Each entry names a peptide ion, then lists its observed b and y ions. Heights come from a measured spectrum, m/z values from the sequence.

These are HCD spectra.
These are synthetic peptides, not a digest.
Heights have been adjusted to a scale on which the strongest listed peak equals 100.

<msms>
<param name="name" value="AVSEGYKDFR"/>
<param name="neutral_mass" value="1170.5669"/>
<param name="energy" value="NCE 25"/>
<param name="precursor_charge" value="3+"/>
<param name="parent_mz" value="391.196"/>
<peak_list>
  <ion Mz="171.1128" rel_int="14" ann="b2"/>
  <ion Mz="175.1190" rel_int="2" ann="y1"/>
  <ion Mz="283.1583" rel_int="1" ann="y4 2+"/>
  <ion Mz="322.1874" rel_int="60" ann="y2"/>
  <ion Mz="364.6899" rel_int="1" ann="y5 2+"/>
  <ion Mz="393.2007" rel_int="19" ann="y6 2+"/>
  <ion Mz="437.2143" rel_int="6" ann="y3"/>
  <ion Mz="457.7220" rel_int="6" ann="y7 2+"/>
  <ion Mz="501.2380" rel_int="100" ann="y8 2+"/>
  <ion Mz="550.7722" rel_int="15" ann="y9 2+"/>
  <ion Mz="565.3093" rel_int="6" ann="y4"/>
  <ion Mz="728.3726" rel_int="2" ann="y5"/>
  <ion Mz="785.3940" rel_int="11" ann="y6"/>
</peak_list>
</msms>

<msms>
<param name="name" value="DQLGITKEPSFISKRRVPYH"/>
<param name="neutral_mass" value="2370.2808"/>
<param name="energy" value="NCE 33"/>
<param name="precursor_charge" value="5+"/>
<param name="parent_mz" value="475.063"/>
<peak_list>
  <ion Mz="156.0768" rel_int="100" ann="y1"/>
  <ion Mz="244.0928" rel_int="53" ann="b2"/>
  <ion Mz="319.1401" rel_int="2" ann="y2"/>
  <ion Mz="357.1768" rel_int="3" ann="b3"/>
  <ion Mz="385.8964" rel_int="3" ann="y9 3+"/>
  <ion Mz="414.1983" rel_int="3" ann="b4"/>
  <ion Mz="416.1928" rel_int="4" ann="y3"/>
  <ion Mz="434.9192" rel_int="6" ann="y10 3+"/>
  <ion Mz="463.9298" rel_int="14" ann="y11 3+"/>
  <ion Mz="478.2829" rel_int="2" ann="y7 2+"/>
  <ion Mz="496.2808" rel_int="67" ann="y12 3+"/>
  <ion Mz="521.7989" rel_int="13" ann="y8 2+"/>
  <ion Mz="527.2824" rel_int="3" ann="b5"/>
  <ion Mz="539.2950" rel_int="3" ann="y13 3+"/>
  <ion Mz="578.3409" rel_int="14" ann="y9 2+"/>
  <ion Mz="581.9933" rel_int="11" ann="y14 3+"/>
  <ion Mz="615.6758" rel_int="21" ann="y15 3+"/>
  <ion Mz="651.8751" rel_int="18" ann="y10 2+"/>
  <ion Mz="653.3705" rel_int="5" ann="y16 3+"/>
  <ion Mz="672.3777" rel_int="26" ann="y17 3+"/>
  <ion Mz="695.3911" rel_int="34" ann="y11 2+"/>
  <ion Mz="743.9175" rel_int="64" ann="y12 2+"/>
  <ion Mz="808.4388" rel_int="35" ann="y13 2+"/>
  <ion Mz="872.4863" rel_int="7" ann="y14 2+"/>
  <ion Mz="923.0101" rel_int="10" ann="y15 2+"/>
</peak_list>
</msms>

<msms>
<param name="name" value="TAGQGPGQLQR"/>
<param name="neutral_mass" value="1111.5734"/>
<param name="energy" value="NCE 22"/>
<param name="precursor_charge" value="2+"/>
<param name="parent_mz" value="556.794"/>
<peak_list>
  <ion Mz="173.0921" rel_int="28" ann="b2"/>
  <ion Mz="175.1190" rel_int="13" ann="y1"/>
  <ion Mz="230.1135" rel_int="5" ann="b3"/>
  <ion Mz="303.1775" rel_int="13" ann="y2"/>
  <ion Mz="349.7008" rel_int="3" ann="y6 2+"/>
  <ion Mz="358.1721" rel_int="36" ann="b4"/>
  <ion Mz="378.2116" rel_int="9" ann="y7 2+"/>
  <ion Mz="415.1936" rel_int="15" ann="b5"/>
  <ion Mz="416.2616" rel_int="14" ann="y3"/>
  <ion Mz="442.2408" rel_int="17" ann="y8 2+"/>
  <ion Mz="470.7516" rel_int="100" ann="y9 2+"/>
  <ion Mz="506.2701" rel_int="14" ann="y10 2+"/>
  <ion Mz="544.3202" rel_int="4" ann="y4"/>
  <ion Mz="569.2678" rel_int="1" ann="b7"/>
  <ion Mz="601.3416" rel_int="3" ann="y5"/>
  <ion Mz="697.3264" rel_int="4" ann="b8"/>
  <ion Mz="698.3944" rel_int="40" ann="y6"/>
  <ion Mz="755.4158" rel_int="73" ann="y7"/>
  <ion Mz="810.4105" rel_int="4" ann="b9"/>
  <ion Mz="883.4744" rel_int="3" ann="y8"/>
  <ion Mz="938.4690" rel_int="5" ann="b10"/>
  <ion Mz="940.4959" rel_int="20" ann="y9"/>
</peak_list>
</msms>

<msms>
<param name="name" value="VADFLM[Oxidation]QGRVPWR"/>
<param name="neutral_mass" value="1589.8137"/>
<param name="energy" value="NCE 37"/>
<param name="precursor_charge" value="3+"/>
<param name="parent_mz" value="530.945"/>
<peak_list>
  <ion Mz="171.1128" rel_int="88" ann="b2"/>
  <ion Mz="175.1190" rel_int="100" ann="y1"/>
  <ion Mz="286.1397" rel_int="42" ann="b3"/>
  <ion Mz="385.7246" rel_int="8" ann="y6 2+"/>
  <ion Mz="449.7539" rel_int="29" ann="y7 2+"/>
  <ion Mz="458.2510" rel_int="71" ann="y3"/>
  <ion Mz="523.2716" rel_int="33" ann="y8 2+"/>
  <ion Mz="557.3195" rel_int="25" ann="y4"/>
  <ion Mz="579.8137" rel_int="42" ann="y9 2+"/>
  <ion Mz="653.3479" rel_int="75" ann="y10 2+"/>
  <ion Mz="710.8613" rel_int="96" ann="y11 2+"/>
  <ion Mz="746.3799" rel_int="79" ann="y12 2+"/>
</peak_list>
</msms>

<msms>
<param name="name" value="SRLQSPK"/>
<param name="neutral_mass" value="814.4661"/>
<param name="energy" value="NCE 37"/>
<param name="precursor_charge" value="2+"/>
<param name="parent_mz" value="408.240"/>
<peak_list>
  <ion Mz="147.1128" rel_int="48" ann="y1"/>
  <ion Mz="243.1452" rel_int="9" ann="b4 2+"/>
  <ion Mz="244.1404" rel_int="27" ann="b2"/>
  <ion Mz="244.1656" rel_int="68" ann="y2"/>
  <ion Mz="286.6612" rel_int="6" ann="b5 2+"/>
  <ion Mz="331.1976" rel_int="14" ann="y3"/>
  <ion Mz="357.2245" rel_int="26" ann="b3"/>
  <ion Mz="459.2562" rel_int="2" ann="y4"/>
  <ion Mz="485.2831" rel_int="59" ann="b4"/>
  <ion Mz="572.3151" rel_int="100" ann="b5"/>
  <ion Mz="669.3679" rel_int="2" ann="b6"/>
</peak_list>
</msms>

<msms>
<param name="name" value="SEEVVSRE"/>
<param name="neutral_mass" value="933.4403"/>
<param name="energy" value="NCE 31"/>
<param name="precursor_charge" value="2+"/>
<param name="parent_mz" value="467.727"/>
<peak_list>
  <ion Mz="148.0604" rel_int="1" ann="y1"/>
  <ion Mz="217.0819" rel_int="61" ann="b2"/>
  <ion Mz="245.6346" rel_int="3" ann="y4 2+"/>
  <ion Mz="304.1616" rel_int="4" ann="y2"/>
  <ion Mz="346.1245" rel_int="26" ann="b3"/>
  <ion Mz="391.1936" rel_int="37" ann="y3"/>
  <ion Mz="445.1929" rel_int="3" ann="b4"/>
  <ion Mz="490.2620" rel_int="71" ann="y4"/>
  <ion Mz="589.3304" rel_int="63" ann="y5"/>
  <ion Mz="718.3730" rel_int="100" ann="y6"/>
  <ion Mz="847.4156" rel_int="2" ann="y7"/>
</peak_list>
</msms>

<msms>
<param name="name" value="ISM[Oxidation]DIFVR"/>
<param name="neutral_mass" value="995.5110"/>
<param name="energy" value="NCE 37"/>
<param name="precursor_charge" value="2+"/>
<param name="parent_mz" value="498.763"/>
<peak_list>
  <ion Mz="175.1190" rel_int="61" ann="y1"/>
  <ion Mz="201.1234" rel_int="22" ann="b2"/>
  <ion Mz="274.1874" rel_int="21" ann="y2"/>
  <ion Mz="348.1588" rel_int="2" ann="b3"/>
  <ion Mz="398.7047" rel_int="3" ann="y6 2+"/>
  <ion Mz="421.2558" rel_int="75" ann="y3"/>
  <ion Mz="442.2207" rel_int="2" ann="y7 2+"/>
  <ion Mz="463.1857" rel_int="6" ann="b4"/>
  <ion Mz="534.3398" rel_int="100" ann="y4"/>
  <ion Mz="649.3668" rel_int="93" ann="y5"/>
  <ion Mz="796.4022" rel_int="10" ann="y6"/>
  <ion Mz="883.4342" rel_int="24" ann="y7"/>
</peak_list>
</msms>

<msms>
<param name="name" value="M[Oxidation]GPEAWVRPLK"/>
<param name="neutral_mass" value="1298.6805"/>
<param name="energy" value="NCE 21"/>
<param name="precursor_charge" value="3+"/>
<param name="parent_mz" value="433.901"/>
<peak_list>
  <ion Mz="147.1128" rel_int="9" ann="y1"/>
  <ion Mz="205.0641" rel_int="21" ann="b2"/>
  <ion Mz="257.1790" rel_int="2" ann="y4 2+"/>
  <ion Mz="306.7132" rel_int="7" ann="y5 2+"/>
  <ion Mz="357.2496" rel_int="5" ann="y3"/>
  <ion Mz="399.7529" rel_int="11" ann="y6 2+"/>
  <ion Mz="431.1595" rel_int="2" ann="b4"/>
  <ion Mz="435.2714" rel_int="28" ann="y7 2+"/>
  <ion Mz="472.2263" rel_int="3" ann="b8 2+"/>
  <ion Mz="499.7927" rel_int="22" ann="y8 2+"/>
  <ion Mz="502.1966" rel_int="3" ann="b5"/>
  <ion Mz="513.3508" rel_int="5" ann="y4"/>
  <ion Mz="520.7527" rel_int="2" ann="b9 2+"/>
  <ion Mz="548.3191" rel_int="100" ann="y9 2+"/>
  <ion Mz="576.8298" rel_int="77" ann="y10 2+"/>
  <ion Mz="612.4191" rel_int="7" ann="y5"/>
  <ion Mz="688.2759" rel_int="2" ann="b6"/>
  <ion Mz="798.4985" rel_int="3" ann="y6"/>
  <ion Mz="869.5356" rel_int="4" ann="y7"/>
</peak_list>
</msms>

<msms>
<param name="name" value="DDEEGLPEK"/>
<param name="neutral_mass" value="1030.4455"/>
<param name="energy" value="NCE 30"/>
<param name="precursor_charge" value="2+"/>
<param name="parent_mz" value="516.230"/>
<peak_list>
  <ion Mz="147.1128" rel_int="10" ann="y1"/>
  <ion Mz="231.0612" rel_int="48" ann="b2"/>
  <ion Mz="276.1554" rel_int="7" ann="y2"/>
  <ion Mz="360.1038" rel_int="20" ann="b3"/>
  <ion Mz="373.2082" rel_int="100" ann="y3"/>
  <ion Mz="401.2031" rel_int="3" ann="y7 2+"/>
  <ion Mz="486.2922" rel_int="7" ann="y4"/>
  <ion Mz="489.1464" rel_int="3" ann="b4"/>
  <ion Mz="543.3137" rel_int="48" ann="y5"/>
  <ion Mz="546.1678" rel_int="6" ann="b5"/>
  <ion Mz="672.3563" rel_int="39" ann="y6"/>
  <ion Mz="801.3989" rel_int="31" ann="y7"/>
</peak_list>
</msms>